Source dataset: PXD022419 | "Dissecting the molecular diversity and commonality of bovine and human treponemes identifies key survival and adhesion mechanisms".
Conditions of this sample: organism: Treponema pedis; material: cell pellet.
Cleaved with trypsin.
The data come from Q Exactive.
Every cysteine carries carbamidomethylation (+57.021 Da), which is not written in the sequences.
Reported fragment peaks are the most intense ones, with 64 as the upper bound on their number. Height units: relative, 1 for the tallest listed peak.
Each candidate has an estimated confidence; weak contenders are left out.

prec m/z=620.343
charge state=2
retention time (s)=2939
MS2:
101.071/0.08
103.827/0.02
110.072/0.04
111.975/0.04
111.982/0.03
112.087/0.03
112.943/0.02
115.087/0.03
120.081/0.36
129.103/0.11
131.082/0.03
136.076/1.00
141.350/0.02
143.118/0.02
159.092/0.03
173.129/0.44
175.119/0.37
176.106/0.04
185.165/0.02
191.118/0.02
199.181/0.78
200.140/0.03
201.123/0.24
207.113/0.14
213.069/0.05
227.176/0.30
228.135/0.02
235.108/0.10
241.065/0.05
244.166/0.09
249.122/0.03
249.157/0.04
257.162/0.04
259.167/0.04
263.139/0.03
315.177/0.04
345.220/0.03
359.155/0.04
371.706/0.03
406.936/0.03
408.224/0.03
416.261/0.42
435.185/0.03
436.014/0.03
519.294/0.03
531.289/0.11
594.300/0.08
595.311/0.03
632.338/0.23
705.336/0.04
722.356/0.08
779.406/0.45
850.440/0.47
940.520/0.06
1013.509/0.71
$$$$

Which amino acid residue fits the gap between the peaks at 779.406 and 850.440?
Taking the difference yields 71.034, in agreement with alanine (A), residue mass 71.037.

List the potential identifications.
LIYAFTDAAVR
Probability: 0.99

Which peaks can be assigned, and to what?
112.09 -> immonium R-NH3; 120.08 -> immonium F; 136.08 -> immonium Y; 175.12 -> y1; 199.18 -> a2; 207.11 -> YA-CO internal; 227.18 -> b2; 235.11 -> YA internal; 249.12 -> FT internal; 257.16 -> y2-NH3; 345.22 -> y3; 359.16 -> TDAA internal; 416.26 -> y4; 435.19 -> AFTD internal; 531.29 -> y5; 632.34 -> y6; 779.41 -> y7; 850.44 -> y8; 1013.51 -> y9

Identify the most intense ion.
The m/z 136.076 peak is immonium Y, meaning the immonium ion of tyrosine.

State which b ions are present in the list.
b2.

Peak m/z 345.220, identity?
Peak at m/z 345.220, assigned y3: the last 3 residues (AVR), charge 1+.

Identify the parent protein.
FAD/FMN-binding oxidoreductase (TPE_2430, S6A939, Treponema pedis), residues 119 to 129.